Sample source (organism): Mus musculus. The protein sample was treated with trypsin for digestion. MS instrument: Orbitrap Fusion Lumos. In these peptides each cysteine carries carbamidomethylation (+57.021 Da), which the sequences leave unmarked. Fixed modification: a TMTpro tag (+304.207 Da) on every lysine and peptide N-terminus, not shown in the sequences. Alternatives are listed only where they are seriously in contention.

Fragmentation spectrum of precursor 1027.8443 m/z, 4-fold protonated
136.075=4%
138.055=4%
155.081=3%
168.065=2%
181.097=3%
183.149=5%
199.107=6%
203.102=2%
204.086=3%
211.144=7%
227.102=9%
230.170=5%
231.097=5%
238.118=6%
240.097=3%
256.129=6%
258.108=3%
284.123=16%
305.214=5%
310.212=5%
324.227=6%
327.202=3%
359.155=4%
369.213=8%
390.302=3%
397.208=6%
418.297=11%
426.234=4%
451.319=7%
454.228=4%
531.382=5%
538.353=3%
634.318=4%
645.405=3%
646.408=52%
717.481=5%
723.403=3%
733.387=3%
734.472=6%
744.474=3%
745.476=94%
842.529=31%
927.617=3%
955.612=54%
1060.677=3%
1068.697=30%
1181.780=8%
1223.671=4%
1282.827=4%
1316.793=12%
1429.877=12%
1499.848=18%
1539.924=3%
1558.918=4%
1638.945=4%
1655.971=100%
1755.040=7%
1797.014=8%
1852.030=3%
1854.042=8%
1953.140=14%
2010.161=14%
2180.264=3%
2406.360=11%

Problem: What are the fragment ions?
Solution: 451.32 (y1 +K), 538.35 (y2 +S), 734.47 (y4 +PV), 1060.68 (y7 +GIR), 1316.79 (y10 +GAQ), 1429.88 (y11 +L), 1558.92 (y12 +E), 1655.97 (y13 +P), 1755.04 (y14 +V), 1953.14 (y16 +PT), 2010.16 (y17 +G), 2180.26 (y19 +GL), 2406.36 (y21 +PE), 418.30 (b1 +L), 531.38 (b2 +L), 646.41 (b3 +D), 745.48 (b4 +V), 842.53 (b5 +P), 955.61 (b6 +I), 1068.70 (b7 +L), 1181.78 (b8 +L), 1282.83 (b9 +T), 1539.92 (b11 +EQ), 1638.95 (y13-NH3), 390.30 (a1), 717.48 (a4), 927.62 (a6), 155.08 (internal-GP), 181.10 (internal-PT-H2O), 183.15 (internal-PI-CO), 199.11 (internal-PT), 203.10 (internal-TE-CO), 211.14 (internal-PI), 227.10 (internal-PE), 231.10 (internal-TE), 238.12 (internal-GPT-H2O), 240.10 (internal-EQ-H2O), 256.13 (internal-GPT), 258.11 (internal-EQ), 284.12 (internal-PEG), 310.21 (internal-VPI), 324.23 (internal-PIL), 359.16 (internal-TEQ), 369.21 (internal-LGPT), 397.21 (internal-PEGL), 454.23 (internal-PEGLG), 136.08 (immonium Y), 305.21 (whole tag)

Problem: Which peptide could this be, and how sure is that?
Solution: LLDVPILLTEQYPEGLGPTVPELGAQGIRPVSK, secure

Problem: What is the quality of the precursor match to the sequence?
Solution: The error is 0.0 ppm relative to the theoretical m/z of 1027.8443.

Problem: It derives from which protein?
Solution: Isochorismatase domain-containing protein 2A (Isoc2a, P85094), residues 50 to 82.

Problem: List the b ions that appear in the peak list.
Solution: b1, b2, b3, b4, b5, b6, b7, b8, b9 and b11.